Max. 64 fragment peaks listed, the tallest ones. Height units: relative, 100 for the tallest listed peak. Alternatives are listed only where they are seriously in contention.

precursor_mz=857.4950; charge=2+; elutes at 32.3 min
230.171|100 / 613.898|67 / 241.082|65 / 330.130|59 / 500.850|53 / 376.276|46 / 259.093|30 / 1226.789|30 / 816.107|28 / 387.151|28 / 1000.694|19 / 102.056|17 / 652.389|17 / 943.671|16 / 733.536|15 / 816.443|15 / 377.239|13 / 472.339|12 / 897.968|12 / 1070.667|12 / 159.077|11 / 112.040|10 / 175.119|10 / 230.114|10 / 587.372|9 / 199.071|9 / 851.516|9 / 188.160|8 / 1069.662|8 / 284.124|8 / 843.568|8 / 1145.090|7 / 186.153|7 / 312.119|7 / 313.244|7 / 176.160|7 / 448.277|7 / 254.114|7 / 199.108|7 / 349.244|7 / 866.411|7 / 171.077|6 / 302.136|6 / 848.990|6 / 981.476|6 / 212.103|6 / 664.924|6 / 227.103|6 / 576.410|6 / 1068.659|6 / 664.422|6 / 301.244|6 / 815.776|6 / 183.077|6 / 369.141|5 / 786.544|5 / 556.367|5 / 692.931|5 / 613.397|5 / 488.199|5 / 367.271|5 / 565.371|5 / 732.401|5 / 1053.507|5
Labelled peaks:
230.171,tag ion
613.898,y7^2
241.082,b2-H2O
330.130,b3
376.276,y1
259.093,b2
1226.789,y7
387.151,b4
1000.694,y5
102.056,a1
943.671,y4
733.536,y2
159.077,int GT
230.114,int AGT
851.516,int PEGPIK(+229.16)
284.124,int PEG
312.119,b3-H2O
199.108,int TP
302.136,a3
212.103,int AGT-H2O
664.924,y8^2 M+1
227.103,int PE
664.422,y8^2
369.141,b4-H2O
556.367,y6-H2O^2
692.931,y9^2
488.199,b5
565.371,y6^2
Sequence: (+42.01)-SEAGTPEGPIK(+229.16)K(+229.16) - very high, 99%
PTMs: acetylation on the N-terminus, a TMT 6/10/11-plex tag on K11 and a TMT 6/10/11-plex tag on K12 | Monoisotopic mass: 1712.9714 Da | Error: +2.3 ppm | Cleavages seen: 9 of 11 | Organism: Mus musculus | Measured neutral mass: 1712.975 Da | Residues whose order the peaks leave open: S1-E2, P9-I10

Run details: Sample from Mus musculus. Sample details: strain: C57BL/6 background; material: tibialis anterior muscle; health: mixed: healthy and Duchenne muscular dystrophy models; multiplexed genotypes: wild type, mdx, mdx52 (3 mice each); fraction: IEF fraction 49. Proteins were proteolysed with trypsin. The measurements used Q Exactive as the mass spectrometer and HCD for fragmentation.